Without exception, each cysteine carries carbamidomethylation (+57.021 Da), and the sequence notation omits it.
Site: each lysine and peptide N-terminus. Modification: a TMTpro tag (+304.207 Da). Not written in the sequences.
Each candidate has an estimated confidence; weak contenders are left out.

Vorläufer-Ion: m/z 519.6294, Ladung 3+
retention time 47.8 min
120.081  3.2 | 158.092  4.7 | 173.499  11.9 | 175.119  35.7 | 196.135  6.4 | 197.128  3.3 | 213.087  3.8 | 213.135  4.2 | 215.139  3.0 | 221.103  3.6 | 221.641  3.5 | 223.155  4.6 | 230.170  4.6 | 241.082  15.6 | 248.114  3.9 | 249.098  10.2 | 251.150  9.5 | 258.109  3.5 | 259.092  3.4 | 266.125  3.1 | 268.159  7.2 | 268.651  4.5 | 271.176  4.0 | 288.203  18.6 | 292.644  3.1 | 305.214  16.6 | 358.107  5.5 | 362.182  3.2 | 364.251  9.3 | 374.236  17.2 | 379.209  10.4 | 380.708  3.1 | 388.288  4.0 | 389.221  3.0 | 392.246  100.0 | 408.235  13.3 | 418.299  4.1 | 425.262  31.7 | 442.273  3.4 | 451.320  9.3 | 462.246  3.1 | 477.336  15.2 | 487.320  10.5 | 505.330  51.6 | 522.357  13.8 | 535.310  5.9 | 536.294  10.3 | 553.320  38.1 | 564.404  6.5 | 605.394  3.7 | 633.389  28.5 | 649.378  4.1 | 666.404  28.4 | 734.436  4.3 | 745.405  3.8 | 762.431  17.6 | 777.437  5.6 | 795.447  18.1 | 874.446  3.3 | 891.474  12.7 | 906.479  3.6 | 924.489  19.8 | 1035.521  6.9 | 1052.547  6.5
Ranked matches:
#1 SIQEELQHLR: 99%
Molecular formula: C61[13C]7H114N18[15N]2O21
Error: +1.3 ppm
Bond coverage: 9 of 9
Source protein: Plectin (Plec, P30427)
Position in protein: 1557-1566
Taxon: Rattus norvegicus
Order not shown by the fragments: none
Ions assigned: 392.246 (b1), 505.330 (b2), 553.320 (y4), 175.119 (y1), 425.262 (y3), 633.389 (b3), 666.404 (y5), 924.489 (y7), 288.203 (y2), 795.447 (y6), 762.431 (b4), 305.214 (whole tag), 241.082 (internal-EE-H2O), 477.336 (a2), 408.235 (y3-NH3), 891.474 (b5), 487.320 (b2-H2O), 379.209 (internal-LQH), 536.294 (y4-NH3), 251.150 (internal-HL), 364.251 (a1), 1035.521 (y8-NH3), 1052.547 (y8), 535.310 (y4-H2O), 777.437 (y6-H2O), 158.092 (y1-NH3), 223.155 (internal-HL-CO), 268.651 (y4-NH3++), 734.436 (a4), 213.135 (y3++), 649.378 (y5-NH3), 271.176 (y2-NH3), 745.405 (b4-NH3), 605.394 (a3), 906.479 (y7-H2O), 258.109 (internal-QE), 259.092 (internal-EE), 874.446 (b5-NH3), 266.125 (internal-QH), 389.221 (y6-H2O++)

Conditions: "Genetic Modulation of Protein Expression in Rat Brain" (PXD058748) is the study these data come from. organism=Rattus norvegicus. Recorded for this sample: material: whole brain. The proteins were cleaved with trypsin. Which instrument and fragmentation? Orbitrap Fusion and HCD.